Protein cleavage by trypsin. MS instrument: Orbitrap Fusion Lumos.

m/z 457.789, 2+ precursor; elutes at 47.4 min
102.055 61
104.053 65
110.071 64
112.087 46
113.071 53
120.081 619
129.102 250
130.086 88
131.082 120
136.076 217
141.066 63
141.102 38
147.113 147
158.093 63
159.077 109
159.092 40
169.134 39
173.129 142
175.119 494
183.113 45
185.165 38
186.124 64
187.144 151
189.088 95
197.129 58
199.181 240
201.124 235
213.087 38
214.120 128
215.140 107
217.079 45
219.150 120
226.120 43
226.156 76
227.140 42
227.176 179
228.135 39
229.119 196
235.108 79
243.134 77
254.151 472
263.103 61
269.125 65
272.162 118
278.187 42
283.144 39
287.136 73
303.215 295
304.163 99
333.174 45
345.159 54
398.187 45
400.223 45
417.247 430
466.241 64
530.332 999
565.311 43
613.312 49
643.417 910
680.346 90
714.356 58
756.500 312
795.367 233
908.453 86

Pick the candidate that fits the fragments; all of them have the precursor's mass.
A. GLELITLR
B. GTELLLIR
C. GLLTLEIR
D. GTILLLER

GTILLLER, choice D.

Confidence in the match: firm
Assignments: E immonium (102.06); R-NH3 immonium (112.09); a2 (131.08); b2-H2O (141.07); y1-NH3 (158.09); b2 (159.08); y1 (175.12); internal-TI-CO (187.14); internal-TI-H2O (197.13); internal-IL-CO (199.18); internal-TI (215.14); internal-IL (227.18); internal-LE (243.13); b3-H2O (254.15); b3 (272.16); y2-NH3 (287.14); y2 (304.16); y3-NH3 (400.22); y3 (417.25); y4 (530.33); y5 (643.42); y6 (756.50)